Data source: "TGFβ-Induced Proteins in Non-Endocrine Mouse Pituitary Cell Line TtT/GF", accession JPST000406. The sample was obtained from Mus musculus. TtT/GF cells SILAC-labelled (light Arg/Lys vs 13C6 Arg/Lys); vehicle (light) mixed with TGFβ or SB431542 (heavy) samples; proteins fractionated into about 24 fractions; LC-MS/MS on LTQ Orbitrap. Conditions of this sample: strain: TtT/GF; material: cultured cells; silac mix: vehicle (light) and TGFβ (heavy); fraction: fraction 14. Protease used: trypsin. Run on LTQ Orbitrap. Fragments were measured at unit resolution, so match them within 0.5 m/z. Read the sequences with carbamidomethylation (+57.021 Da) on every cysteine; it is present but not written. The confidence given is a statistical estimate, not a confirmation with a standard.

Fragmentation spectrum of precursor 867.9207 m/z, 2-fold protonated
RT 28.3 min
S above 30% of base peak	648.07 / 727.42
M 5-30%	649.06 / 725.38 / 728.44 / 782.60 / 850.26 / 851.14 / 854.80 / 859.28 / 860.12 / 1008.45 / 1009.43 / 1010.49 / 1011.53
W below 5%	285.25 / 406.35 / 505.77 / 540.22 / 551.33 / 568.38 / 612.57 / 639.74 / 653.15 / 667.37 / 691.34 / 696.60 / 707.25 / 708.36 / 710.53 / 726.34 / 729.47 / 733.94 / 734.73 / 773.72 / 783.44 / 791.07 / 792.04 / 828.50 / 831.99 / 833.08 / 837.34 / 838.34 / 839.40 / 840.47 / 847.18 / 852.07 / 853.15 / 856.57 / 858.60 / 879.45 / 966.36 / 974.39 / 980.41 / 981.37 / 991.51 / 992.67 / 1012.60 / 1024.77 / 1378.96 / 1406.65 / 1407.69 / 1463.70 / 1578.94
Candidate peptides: {"GPNGDAGRPGEPGLMGPR": 0.99}
Mods: none; Molecular formula: C71H115N25O24S; Monoisotopic mass: 1733.8268 Da; Mass error: +0.1 ppm; Bonds covered: 9 of 17; From protein: Collagen alpha-2(I) chain (Col1a2, Q01149); Species: Mus musculus; Observed mass: 1733.827 Da; Order not fixed by the main ion series: G1-P2, G4-D5, G7-R8, P9-G10, P12-M15, P17-R18
Matched peaks: y7 (727.42) | y8 (856.57) | y10 (1010.49) | y12++ (612.57) | y13++ (648.07) | y15++ (733.94) | y16++ (791.07) | b8 (725.38) | b10 (879.45) | b11 (1008.45) | b15 (1406.65) | b16 (1463.70) | y8-H2O (838.34) | b8-NH3 (708.36) | b11-NH3 (991.51) | a11 (980.41) | b8 isotope (726.34) | y7 isotope (728.44) | b11-NH3 isotope (992.67) | b11 isotope (1009.43) | y10 isotope (1011.53) | b15 isotope (1407.69)